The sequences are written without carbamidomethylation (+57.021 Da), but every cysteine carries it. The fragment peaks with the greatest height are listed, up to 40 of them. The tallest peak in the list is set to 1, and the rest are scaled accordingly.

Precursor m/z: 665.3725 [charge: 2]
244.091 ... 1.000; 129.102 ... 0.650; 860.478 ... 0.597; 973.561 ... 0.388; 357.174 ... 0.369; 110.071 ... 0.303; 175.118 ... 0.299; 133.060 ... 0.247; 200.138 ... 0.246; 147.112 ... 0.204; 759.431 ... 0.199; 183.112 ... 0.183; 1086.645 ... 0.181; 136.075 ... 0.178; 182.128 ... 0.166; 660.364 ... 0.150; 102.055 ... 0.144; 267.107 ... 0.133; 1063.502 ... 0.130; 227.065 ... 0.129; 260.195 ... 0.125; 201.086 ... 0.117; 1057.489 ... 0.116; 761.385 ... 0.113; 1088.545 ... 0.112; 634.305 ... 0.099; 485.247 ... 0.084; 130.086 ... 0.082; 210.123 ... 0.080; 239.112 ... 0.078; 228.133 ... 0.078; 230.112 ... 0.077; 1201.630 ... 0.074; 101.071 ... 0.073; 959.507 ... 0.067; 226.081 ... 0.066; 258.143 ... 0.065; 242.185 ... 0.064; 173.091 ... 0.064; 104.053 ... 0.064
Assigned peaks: 175.118 -> y1 +R | 660.364 -> y5 | 759.431 -> y6 +V | 860.478 -> y7 +T | 973.561 -> y8 +L | 1086.645 -> y9 +L | 244.091 -> b2 +DQ | 357.174 -> b3 +L | 226.081 -> b2-H2O | 227.065 -> b2-NH3 | 101.071 -> imm Q | 102.055 -> imm E
Rank 1: DQLLTVEEVKR
Probability correct: 99%
Modified residues: none
Calculated monoisotopic mass: 1328.7300 Da
Precursor error: +0.4 ppm
Matched intensity: 47%
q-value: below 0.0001
Protein match: Desmoplakin (DSP, A0A671Y523)
Location: 1082-1092

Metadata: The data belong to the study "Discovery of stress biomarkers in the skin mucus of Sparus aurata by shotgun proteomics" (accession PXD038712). Sample species: Sparus aurata. Recorded for this sample: material: skin mucus; treatment: hypoxia. Digestion protease: trypsin. Run on Q Exactive.